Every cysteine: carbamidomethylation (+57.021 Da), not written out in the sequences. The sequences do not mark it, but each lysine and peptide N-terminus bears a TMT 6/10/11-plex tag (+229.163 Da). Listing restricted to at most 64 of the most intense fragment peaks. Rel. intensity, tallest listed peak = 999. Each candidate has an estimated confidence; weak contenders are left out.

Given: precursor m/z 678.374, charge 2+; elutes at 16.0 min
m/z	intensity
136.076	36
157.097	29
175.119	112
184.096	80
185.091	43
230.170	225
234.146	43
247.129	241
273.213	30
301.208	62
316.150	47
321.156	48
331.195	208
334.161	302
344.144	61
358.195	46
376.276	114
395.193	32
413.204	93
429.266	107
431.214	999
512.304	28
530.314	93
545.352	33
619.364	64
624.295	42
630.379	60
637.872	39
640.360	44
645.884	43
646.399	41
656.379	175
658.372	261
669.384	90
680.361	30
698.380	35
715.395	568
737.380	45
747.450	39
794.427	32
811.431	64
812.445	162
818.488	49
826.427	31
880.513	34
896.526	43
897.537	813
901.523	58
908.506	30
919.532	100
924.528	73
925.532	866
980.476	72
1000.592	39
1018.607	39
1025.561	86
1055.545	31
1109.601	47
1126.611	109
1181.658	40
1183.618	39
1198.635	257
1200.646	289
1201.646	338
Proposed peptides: unidentified
Precursor neutral mass: 1354.733 Da

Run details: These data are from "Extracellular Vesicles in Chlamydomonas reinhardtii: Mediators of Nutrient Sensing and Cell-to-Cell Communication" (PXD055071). The sample is from Chlamydomonas reinhardtii. Sample details: material: extracellular vesicles from culture medium. Digest: trypsin. Instrument: Orbitrap Fusion, HCD.